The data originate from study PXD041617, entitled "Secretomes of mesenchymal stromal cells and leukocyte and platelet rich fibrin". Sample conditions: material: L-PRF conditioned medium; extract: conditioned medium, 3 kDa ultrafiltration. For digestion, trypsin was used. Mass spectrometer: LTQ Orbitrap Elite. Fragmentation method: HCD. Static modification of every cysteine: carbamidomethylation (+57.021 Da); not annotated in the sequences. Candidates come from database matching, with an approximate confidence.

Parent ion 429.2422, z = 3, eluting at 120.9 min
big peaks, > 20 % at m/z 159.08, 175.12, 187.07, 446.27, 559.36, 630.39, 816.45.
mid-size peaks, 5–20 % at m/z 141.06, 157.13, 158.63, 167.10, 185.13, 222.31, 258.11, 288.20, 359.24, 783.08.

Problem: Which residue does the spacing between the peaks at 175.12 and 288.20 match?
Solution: Between the peaks lies a gap of 113.08, matching leucine or isoleucine (L/I), for which the residue mass is 113.08.

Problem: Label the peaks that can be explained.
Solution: int. AI-CO 157.13, a2 159.08, y1 175.12, int. AI 185.13, b2 187.07, b3 258.11, y2 288.20, y3 359.24, y4 446.27, y5 559.36, y6 630.39, y8 816.45

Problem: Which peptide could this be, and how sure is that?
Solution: GEAIVDAALSALR, 0.99

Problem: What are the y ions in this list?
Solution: y1, y2, y3, y4, y5, y6 and y8.

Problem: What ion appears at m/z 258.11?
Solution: The peak at m/z 258.11 belongs to b3, i.e. the first 3 residues (GEA), charge 1+.